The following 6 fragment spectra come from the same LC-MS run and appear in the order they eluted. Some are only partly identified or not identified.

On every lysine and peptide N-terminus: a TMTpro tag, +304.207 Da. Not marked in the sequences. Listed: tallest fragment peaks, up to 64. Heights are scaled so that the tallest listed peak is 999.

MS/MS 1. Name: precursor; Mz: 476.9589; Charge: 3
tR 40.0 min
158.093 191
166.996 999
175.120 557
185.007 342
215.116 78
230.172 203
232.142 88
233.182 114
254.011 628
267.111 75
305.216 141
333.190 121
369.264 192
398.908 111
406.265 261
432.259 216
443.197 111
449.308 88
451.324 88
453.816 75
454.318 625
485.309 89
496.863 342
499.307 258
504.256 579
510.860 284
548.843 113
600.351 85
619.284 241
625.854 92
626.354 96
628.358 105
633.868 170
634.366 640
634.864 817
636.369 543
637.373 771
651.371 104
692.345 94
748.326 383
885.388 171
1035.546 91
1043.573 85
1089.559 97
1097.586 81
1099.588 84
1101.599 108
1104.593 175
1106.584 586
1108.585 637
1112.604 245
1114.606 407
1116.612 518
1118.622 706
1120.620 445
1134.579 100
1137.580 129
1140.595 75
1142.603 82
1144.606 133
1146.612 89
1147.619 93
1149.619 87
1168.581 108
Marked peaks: y1-NH3 (158.093) | y1 (175.120) | y2-NH3 (215.116) | y2 (232.142) | whole tag (305.216) | y3 (333.190) | b1²⁺ (369.264) | y4 (432.259) | b3²⁺ (499.307) | b4²⁺ (548.843) | y6 (692.345)
ID: KMEVTGR
Match probability: 0.85
Other candidates: none of these, 0.15

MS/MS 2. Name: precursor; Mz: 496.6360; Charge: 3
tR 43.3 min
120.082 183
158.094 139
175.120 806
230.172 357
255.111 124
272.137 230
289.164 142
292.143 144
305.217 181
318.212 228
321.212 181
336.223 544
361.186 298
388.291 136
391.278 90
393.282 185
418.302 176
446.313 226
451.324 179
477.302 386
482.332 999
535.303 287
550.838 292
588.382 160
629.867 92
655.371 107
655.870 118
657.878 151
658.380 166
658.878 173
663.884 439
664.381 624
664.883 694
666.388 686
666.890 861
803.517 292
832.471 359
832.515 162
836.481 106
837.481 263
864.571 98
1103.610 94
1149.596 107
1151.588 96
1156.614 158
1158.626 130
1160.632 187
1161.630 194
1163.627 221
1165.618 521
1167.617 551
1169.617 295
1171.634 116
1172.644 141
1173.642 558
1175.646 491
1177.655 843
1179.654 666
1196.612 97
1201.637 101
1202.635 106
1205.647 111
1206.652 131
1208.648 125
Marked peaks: imm(F) (120.082) | y1-NH3 (158.094) | y1 (175.120) | y2-NH3 (272.137) | y2 (289.164) | whole tag (305.217) | b3²⁺ (477.302) | y4 (535.303) | b4²⁺ (550.838)
ID: SKEFVNR
Match probability: 0.70
Other candidates: none of these, 0.30

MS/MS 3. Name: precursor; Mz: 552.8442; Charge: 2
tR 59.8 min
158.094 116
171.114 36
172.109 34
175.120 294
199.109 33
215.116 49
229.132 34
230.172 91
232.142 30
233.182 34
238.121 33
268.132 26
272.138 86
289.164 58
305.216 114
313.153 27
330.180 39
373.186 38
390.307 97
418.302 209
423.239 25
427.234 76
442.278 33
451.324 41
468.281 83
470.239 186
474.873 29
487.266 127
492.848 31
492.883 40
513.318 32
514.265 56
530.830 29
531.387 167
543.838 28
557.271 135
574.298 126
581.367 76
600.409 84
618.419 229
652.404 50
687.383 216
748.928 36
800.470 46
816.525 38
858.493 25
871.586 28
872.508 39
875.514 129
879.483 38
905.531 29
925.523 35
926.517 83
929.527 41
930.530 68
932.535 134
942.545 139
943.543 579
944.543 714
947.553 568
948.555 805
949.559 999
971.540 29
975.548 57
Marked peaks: y1-NH3 (158.094) | y1 (175.120) | y2-NH3 (215.116) | y2 (232.142) | y3-NH3 (272.138) | y3 (289.164) | whole tag (305.216) | internal-PTGG (313.153) | y4-NH3 (373.186) | a1 (390.307) | b1 (418.302) | y5-NH3 (470.239) | y5 (487.266) | b2 (531.387) | precursor-H2O²⁺ (543.838) | y6-NH3 (557.271) | y6 (574.298) | b3-H2O (600.409) | b3 (618.419) | y7 (687.383) | b5 (816.525)
ID: LISPTGGR
Match probability: 0.90

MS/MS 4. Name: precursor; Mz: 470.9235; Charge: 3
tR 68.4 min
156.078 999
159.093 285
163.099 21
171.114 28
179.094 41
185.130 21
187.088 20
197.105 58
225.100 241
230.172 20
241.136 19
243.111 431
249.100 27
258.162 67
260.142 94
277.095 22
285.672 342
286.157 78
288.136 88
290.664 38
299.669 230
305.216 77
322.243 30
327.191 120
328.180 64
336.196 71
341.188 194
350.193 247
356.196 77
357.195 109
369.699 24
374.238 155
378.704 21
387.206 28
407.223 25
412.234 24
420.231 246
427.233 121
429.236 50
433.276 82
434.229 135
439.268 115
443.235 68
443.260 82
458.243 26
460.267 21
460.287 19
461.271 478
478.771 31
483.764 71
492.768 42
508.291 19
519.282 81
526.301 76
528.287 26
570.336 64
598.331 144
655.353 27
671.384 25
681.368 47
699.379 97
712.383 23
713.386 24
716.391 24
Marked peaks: no assignments
ID: unassigned

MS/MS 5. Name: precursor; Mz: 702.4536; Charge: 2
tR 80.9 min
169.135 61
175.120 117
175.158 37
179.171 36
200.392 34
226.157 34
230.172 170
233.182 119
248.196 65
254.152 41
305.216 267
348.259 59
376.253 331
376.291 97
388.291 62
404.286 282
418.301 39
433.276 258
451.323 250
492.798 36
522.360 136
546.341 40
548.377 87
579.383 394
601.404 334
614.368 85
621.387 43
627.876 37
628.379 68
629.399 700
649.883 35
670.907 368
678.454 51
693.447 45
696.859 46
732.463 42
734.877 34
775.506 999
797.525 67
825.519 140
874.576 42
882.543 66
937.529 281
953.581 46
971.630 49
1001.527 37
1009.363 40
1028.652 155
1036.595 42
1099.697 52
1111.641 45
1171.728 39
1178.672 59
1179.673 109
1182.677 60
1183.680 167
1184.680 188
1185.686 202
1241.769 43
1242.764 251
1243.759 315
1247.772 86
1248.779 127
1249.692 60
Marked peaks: internal-GPV (254.152) | whole tag (305.216) | a1 (348.259) | b1 (376.253) | b2 (433.276) | y1 (451.323) | y2 (522.360) | y3 (579.383) | a4 (601.404) | b4 (629.399) | y4 (678.454) | precursor-H2O²⁺ (693.447) | y5 (775.506) | a6 (797.525) | b6 (825.519) | y6 (874.576) | b7 (882.543) | b8 (953.581) | y7 (971.630) | y8 (1028.652)
ID: AGPVPVGAK
Match probability: 0.99

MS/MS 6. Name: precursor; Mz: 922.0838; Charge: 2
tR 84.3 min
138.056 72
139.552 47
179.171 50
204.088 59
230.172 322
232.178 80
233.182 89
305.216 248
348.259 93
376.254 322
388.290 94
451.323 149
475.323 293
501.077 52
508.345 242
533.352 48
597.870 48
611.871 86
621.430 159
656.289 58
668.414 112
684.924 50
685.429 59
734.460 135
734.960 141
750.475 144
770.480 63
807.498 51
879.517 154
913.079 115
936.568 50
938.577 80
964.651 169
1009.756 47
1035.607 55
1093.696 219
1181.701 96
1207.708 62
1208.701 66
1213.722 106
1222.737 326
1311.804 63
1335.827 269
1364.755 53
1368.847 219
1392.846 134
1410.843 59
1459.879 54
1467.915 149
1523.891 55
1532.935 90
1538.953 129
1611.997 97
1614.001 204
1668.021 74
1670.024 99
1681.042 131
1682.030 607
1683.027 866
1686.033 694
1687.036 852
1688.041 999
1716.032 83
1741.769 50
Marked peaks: whole tag (305.216) | a1 (348.259) | b1 (376.254) | y1 (451.323) | b2 (475.323) | y2 (508.345) | b6²⁺ (611.871) | y3 (621.430) | b7²⁺ (668.414) | y7²⁺ (684.924) | y7²⁺ M+1 (685.429) | y8²⁺ (734.460) | y8²⁺ M+1 (734.960) | y4 (750.475) | y5 (879.517) | precursor-H2O²⁺ (913.079) | b4 (964.651) | b5 (1093.696) | b6 (1222.737) | b7 (1335.827) | y7 (1368.847) | b8 (1392.846) | y8 (1467.915)
ID: AVGKEELGK
Match probability: 0.99

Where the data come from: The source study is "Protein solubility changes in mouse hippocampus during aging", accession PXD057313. This one is from Mus musculus. The study examines how protein solubility changes in the mouse hippocampus during aging, profiling soluble and insoluble protein fractions. Samples from different ages and fractions were labelled with 18-plex TMT, pooled, and fractionated by basic pH reverse phase chromatography, so each run holds all conditions. Proteins were digested with trypsin. The mass spectrometer used was Orbitrap Exploris 480, with HCD as the fragmentation method.